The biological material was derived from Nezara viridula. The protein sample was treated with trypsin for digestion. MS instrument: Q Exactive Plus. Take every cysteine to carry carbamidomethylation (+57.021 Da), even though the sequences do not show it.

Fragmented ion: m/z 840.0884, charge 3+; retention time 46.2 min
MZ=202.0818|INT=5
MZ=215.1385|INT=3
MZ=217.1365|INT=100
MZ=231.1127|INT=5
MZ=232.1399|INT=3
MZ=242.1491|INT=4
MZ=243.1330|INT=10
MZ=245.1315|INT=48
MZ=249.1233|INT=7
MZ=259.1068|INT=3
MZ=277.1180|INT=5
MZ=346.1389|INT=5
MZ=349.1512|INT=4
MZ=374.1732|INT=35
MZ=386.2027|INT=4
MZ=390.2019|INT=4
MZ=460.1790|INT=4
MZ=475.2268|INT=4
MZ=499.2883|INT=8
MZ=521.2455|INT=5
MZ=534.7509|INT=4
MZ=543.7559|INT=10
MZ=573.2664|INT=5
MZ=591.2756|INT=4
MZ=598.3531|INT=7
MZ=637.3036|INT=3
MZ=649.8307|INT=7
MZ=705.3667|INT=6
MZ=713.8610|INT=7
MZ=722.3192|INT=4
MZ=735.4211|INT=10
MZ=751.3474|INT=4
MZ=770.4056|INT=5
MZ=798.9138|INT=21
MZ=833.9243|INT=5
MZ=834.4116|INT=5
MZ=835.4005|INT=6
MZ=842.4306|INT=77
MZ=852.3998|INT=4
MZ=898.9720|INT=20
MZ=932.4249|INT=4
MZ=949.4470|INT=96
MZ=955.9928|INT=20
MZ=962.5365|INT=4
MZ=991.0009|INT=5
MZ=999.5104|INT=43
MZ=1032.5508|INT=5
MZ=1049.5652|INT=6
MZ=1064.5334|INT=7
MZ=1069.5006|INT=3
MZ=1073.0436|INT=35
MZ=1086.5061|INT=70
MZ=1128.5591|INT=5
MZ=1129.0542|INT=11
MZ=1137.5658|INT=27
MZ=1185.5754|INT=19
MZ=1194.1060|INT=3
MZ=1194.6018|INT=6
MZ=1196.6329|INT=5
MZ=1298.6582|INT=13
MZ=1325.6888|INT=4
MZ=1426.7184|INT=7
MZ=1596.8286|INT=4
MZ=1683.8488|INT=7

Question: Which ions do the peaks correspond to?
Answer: {"SN internal": 202.0818, "LE-CO internal": 215.1385, "a2": 217.1365, "y2": 232.1399, "LQ internal": 242.1491, "LE internal": 243.1330, "b2": 245.1315, "EF-CO internal": 249.1233, "EF-H2O internal": 259.1068, "EF internal": 277.1180, "FSN internal": 349.1512, "b3": 374.1732, "SGLQ internal": 386.2027, "LEF internal": 390.2019, "y8 2+": 475.2268, "b4": 521.2455, "y9-H2O 2+": 534.7509, "y9 2+": 543.7559, "y5": 637.3036, "y11 2+": 649.8307, "y12 2+": 713.8610, "b6": 722.3192, "y6": 751.3474, "y13 2+": 770.4056, "y14 2+": 798.9138, "p-NH3 3+": 834.4116, "b7": 835.4005, "y15 2+": 842.4306, "y7": 852.3998, "y16 2+": 898.9720, "y8-NH3": 932.4249, "y8": 949.4470, "y17 2+": 955.9928, "y18-NH3 2+": 991.0009, "y18 2+": 999.5104, "y19-NH3 2+": 1064.5334, "y19 2+": 1073.0436, "y9": 1086.5061, "y20-H2O 2+": 1128.5591, "y20-NH3 2+": 1129.0542, "y20 2+": 1137.5658, "y10": 1185.5754, "y21 2+": 1194.1060, "y21 2+ 13C": 1194.6018, "y11": 1298.6582, "y12": 1426.7184, "y14": 1596.8286, "y15": 1683.8488}

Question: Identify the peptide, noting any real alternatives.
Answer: MLEFSNISGLQLVHPTNQNYGR
Match probability: 99%

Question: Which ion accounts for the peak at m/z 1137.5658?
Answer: The peak at m/z 1137.5658 belongs to y20 2+, i.e. the last 20 residues (EFSNISGLQLVHPTNQNYGR), charge 2+.

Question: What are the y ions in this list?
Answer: y2, y5, y6, y7, y8, y9, y10, y11, y12, y13, y14, y15, y16, y17, y18, y19, y20 and y21.